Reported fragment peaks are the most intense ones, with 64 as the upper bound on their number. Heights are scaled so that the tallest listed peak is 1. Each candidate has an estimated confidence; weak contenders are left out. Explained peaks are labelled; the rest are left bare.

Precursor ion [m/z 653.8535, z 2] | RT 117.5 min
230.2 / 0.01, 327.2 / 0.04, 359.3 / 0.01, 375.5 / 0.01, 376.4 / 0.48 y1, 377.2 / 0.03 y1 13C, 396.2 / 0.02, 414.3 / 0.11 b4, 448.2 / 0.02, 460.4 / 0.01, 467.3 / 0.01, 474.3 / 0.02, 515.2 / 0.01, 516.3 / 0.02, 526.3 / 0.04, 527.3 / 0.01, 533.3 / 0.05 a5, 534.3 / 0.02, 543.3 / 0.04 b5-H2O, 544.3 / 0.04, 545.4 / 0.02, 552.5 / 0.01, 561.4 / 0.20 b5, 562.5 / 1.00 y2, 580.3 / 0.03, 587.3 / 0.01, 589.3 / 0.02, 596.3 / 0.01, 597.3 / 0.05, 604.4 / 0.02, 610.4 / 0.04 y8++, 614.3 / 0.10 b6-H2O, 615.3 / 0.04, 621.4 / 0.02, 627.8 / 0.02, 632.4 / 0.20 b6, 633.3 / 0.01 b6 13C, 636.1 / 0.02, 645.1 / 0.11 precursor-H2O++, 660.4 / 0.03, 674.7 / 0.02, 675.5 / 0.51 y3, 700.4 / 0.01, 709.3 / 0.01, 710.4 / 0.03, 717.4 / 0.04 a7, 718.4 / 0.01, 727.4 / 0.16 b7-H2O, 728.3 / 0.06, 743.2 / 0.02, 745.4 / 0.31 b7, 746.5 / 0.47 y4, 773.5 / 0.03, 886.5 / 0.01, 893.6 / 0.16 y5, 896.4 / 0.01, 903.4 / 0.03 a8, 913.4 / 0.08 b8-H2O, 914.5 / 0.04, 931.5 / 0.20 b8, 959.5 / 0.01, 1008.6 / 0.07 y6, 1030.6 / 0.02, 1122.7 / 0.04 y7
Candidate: SPNDFALWK[+229.1629]
How sure: confident
Close rivals: -
Mass error: +0.3 ppm
Explained intensity: 84%
Bond coverage: 8 of 8
From protein: Cysteine--tRNA ligase, cytoplasmic (CARS1, P49589)
Taxon: Homo sapiens

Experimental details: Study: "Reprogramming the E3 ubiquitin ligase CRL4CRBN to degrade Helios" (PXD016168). Sample source (organism): Homo sapiens. Experimental condition: run type: fraction series; strain: Jurkat; material: cells; health: T-cell acute lymphoblastic leukemia cell line; time: 4 hours; tmt channels: vehicle (DMSO) x3, ALV1 1 µM, ALV2 1 µM; fraction: 24. Proteolysis: trypsin. The fragmentation method was CID, and the measurements were made on Orbitrap Fusion Lumos. Expect fragment mass errors of up to 0.5 m/z.